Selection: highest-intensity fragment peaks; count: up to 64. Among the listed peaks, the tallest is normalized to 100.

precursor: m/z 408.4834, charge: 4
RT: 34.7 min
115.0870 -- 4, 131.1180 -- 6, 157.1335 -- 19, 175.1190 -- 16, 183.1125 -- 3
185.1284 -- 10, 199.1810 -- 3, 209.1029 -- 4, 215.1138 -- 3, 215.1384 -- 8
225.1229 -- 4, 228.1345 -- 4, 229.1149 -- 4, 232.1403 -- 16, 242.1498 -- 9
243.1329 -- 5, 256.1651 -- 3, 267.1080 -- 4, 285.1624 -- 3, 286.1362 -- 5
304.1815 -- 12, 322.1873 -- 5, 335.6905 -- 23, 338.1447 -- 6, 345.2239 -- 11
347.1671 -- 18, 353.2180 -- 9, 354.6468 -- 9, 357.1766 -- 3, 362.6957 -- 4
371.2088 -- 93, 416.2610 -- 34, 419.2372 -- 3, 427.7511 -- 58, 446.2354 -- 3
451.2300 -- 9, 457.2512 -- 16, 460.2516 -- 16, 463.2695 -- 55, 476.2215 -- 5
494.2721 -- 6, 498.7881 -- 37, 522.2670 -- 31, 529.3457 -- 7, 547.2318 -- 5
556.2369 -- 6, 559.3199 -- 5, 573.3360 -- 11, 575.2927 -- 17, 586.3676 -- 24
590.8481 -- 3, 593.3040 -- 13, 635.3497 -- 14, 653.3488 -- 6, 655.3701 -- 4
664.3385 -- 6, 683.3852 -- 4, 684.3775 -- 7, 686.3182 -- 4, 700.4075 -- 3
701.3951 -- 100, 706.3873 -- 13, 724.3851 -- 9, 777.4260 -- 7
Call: IAHEAIAALAGRPQGR (confidence 99%)
PTMs: none
Precursor mass error: -1.1 ppm
Share of listed intensity explained: 56%
Cleavages seen: 12 of 15
Observed mass: 1629.904 Da
Residues the ladder does not order: I1-A2, G11-R12, P13-Q14
Identified fragments:
115.0870 -- 4 [unknown], 131.1180 -- 6 [unknown], 157.1335 -- 19 [a2], 175.1190 -- 16 [y1], 183.1125 -- 3 [unknown]
185.1284 -- 10 [b2], 199.1810 -- 3 [unknown], 209.1029 -- 4 [int(AH)], 215.1138 -- 3 [y2-NH3], 215.1384 -- 8 [unknown]
225.1229 -- 4 [unknown], 228.1345 -- 4 [unknown], 229.1149 -- 4 [unknown], 232.1403 -- 16 [y2], 242.1498 -- 9 [int(LAG)]
243.1329 -- 5 [unknown], 256.1651 -- 3 [int(AIA)], 267.1080 -- 4 [int(HE)], 285.1624 -- 3 [unknown], 286.1362 -- 5 [unknown]
304.1815 -- 12 [unknown], 322.1873 -- 5 [b3], 335.6905 -- 23 [y6++], 338.1447 -- 6 [int(AHE)], 345.2239 -- 11 [unknown]
347.1671 -- 18 [unknown], 353.2180 -- 9 [unknown], 354.6468 -- 9 [unknown], 357.1766 -- 3 [unknown], 362.6957 -- 4 [y7-NH3++]
371.2088 -- 93 [y7++], 416.2610 -- 34 [unknown], 419.2372 -- 3 [y8-NH3++], 427.7511 -- 58 [y8++], 446.2354 -- 3 [unknown]
451.2300 -- 9 [b4], 457.2512 -- 16 [y4], 460.2516 -- 16 [unknown], 463.2695 -- 55 [y9++], 476.2215 -- 5 [unknown]
494.2721 -- 6 [a5], 498.7881 -- 37 [y10++], 522.2670 -- 31 [b5], 529.3457 -- 7 [unknown], 547.2318 -- 5 [unknown]
556.2369 -- 6 [unknown], 559.3199 -- 5 [unknown], 573.3360 -- 11 [unknown], 575.2927 -- 17 [unknown], 586.3676 -- 24 [unknown]
590.8481 -- 3 [y12++], 593.3040 -- 13 [unknown], 635.3497 -- 14 [b6], 653.3488 -- 6 [y6-NH3], 655.3701 -- 4 [y13++]
664.3385 -- 6 [unknown], 683.3852 -- 4 [unknown], 684.3775 -- 7 [unknown], 686.3182 -- 4 [unknown], 700.4075 -- 3 [unknown]
701.3951 -- 100 [unknown], 706.3873 -- 13 [b7], 724.3851 -- 9 [y7-NH3], 777.4260 -- 7 [b8]

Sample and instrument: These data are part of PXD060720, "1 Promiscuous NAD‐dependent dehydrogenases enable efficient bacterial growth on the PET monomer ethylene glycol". The sample derives from Paracoccus denitrificans SD1. The sample: material: cells. Enzyme used for proteolysis: trypsin. Instrument: Orbitrap Exploris 480, HCD.